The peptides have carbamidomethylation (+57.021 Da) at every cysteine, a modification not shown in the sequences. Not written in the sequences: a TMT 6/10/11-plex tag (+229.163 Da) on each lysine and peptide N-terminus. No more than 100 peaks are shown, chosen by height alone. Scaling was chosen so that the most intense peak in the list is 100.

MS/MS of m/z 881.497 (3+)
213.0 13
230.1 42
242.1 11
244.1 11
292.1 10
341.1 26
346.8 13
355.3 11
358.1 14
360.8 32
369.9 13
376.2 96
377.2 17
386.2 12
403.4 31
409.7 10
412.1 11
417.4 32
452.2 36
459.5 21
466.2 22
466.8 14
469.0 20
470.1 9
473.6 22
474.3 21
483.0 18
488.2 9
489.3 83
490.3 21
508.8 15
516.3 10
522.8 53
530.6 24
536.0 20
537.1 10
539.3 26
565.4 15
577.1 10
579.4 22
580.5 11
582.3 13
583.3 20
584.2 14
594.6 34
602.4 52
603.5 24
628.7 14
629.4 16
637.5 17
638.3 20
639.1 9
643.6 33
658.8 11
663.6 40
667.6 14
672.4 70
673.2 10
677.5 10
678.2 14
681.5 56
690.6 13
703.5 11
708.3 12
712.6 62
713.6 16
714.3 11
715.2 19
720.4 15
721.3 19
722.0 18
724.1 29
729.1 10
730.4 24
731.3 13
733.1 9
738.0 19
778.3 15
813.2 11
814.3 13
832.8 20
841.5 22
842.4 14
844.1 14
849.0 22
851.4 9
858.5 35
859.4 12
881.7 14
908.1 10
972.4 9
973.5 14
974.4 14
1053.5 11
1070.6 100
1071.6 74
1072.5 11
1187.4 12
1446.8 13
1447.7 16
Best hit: RQS(ph)HLLLQSSIPDQQLLK 99%
PTMs: phosphorylation on S3
Explained intensity: 47%
From protein: Shootin-1 (SHTN1, A0MZ66)
Species: Homo sapiens
Neutral mass: 2641.469 Da
Order not shown by the fragments: Q2-S3, S9-I11
Peak annotations: 376.2 = y1, 489.3 = y2, 602.4 = y3, 730.4 = y4, 858.5 = y5, 973.5 = y6, 1070.6 = y7, 536.0 = y7²⁺, 386.2 = b1, 341.1 = b3²⁺, 409.7 = b4²⁺, 466.2 = b5²⁺, 522.8 = b6²⁺, 579.4 = b7²⁺, 643.6 = b8²⁺, 1053.5 = y7-NH3, 583.3 = b3-H3PO4, 292.1 = b3-H3PO4²⁺, 720.4 = b4-H3PO4, 360.8 = b4-H3PO4²⁺, 417.4 = b5-H3PO4²⁺, 594.6 = b8-H3PO4²⁺, 681.5 = b10-H3PO4²⁺, 738.0 = b11-H3PO4²⁺, 844.1 = b13-H3PO4²⁺, 908.1 = b14-H3PO4²⁺, 849.0 = prec-H3PO4³⁺, 377.2 = y1 iso1, 490.3 = y2 iso1, 603.5 = y3 iso1, 731.3 = y4 iso1, 859.4 = y5 iso1, 1071.6 = y7 iso1

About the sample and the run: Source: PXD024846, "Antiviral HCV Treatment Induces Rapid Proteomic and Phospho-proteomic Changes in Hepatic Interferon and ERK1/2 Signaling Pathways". Taxonomy: Homo sapiens. Sample details: material: liver biopsy; clinical group: chronic hepatitis C virus infection; treatment: before and after direct-acting antiviral therapy mixed in TMT plex. What were the spectra measured on? Orbitrap Fusion. Fragment m/z values are accurate only to about 0.5.